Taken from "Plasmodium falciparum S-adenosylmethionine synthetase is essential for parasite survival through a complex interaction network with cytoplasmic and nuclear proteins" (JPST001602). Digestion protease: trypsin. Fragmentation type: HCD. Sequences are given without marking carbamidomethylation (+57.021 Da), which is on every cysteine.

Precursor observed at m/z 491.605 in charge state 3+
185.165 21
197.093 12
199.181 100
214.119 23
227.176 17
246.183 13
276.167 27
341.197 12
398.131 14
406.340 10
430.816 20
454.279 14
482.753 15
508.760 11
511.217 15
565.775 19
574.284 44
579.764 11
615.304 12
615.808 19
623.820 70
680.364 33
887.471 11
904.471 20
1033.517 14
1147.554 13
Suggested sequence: IIVNENGKEETVK
Certainty: 0.99
Lower-ranked matches: none
Modified residues: none; Formula: C63H109N17O23; Calculated monoisotopic mass: 1471.7882 Da; Explained intensity: 64%; Precursor neutral mass: 1471.793 Da
Annotated peaks: 246.183 (y2); 904.471 (y8); 1033.517 (y9); 1147.554 (y10); 574.284 (y10++); 623.820 (y11++); 680.364 (y12++); 227.176 (b2); 565.775 (y10-NH3++); 615.304 (y11-NH3++); 199.181 (a2); 214.119 (VN internal)